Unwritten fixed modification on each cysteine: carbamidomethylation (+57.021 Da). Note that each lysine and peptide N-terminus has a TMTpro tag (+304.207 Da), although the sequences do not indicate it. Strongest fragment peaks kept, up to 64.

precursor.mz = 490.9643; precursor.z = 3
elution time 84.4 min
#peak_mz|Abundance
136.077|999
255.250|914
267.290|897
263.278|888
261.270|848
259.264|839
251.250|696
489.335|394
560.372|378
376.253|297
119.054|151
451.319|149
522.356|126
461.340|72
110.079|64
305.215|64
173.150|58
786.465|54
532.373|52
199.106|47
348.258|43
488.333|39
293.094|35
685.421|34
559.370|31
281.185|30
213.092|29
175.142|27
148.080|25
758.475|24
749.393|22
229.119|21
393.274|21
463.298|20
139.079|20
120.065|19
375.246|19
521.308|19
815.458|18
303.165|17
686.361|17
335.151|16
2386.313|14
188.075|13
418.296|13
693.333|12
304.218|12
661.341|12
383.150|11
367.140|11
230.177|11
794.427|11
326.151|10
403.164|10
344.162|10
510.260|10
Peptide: ALAPEYAK
Estimated confidence: very high, 99%
Competing matches: none found
PTMs: only the fixed ones
Elemental formula: C56[13C]14H113N11[15N]4O18
Matched peaks: 136.077: Y immonium | 489.335: b2 | 560.372: b3 | 376.253: b1 | 451.319: y1 | 522.356: y2 | 461.340: a2 | 305.215: whole tag | 786.465: b5 | 532.373: a3 | 348.258: a1 | 685.421: y3 | 758.475: a5

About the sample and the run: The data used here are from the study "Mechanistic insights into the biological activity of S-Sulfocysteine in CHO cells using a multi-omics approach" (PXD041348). The analysed material came from Cricetulus griseus. The sample: run type: fraction series; strain: CHO-K1 GS; material: cells; extract: tryptic peptides, high pH reversed-phase fraction; fraction: fraction 3. Digest: trypsin. MS instrument: timsTOF Pro.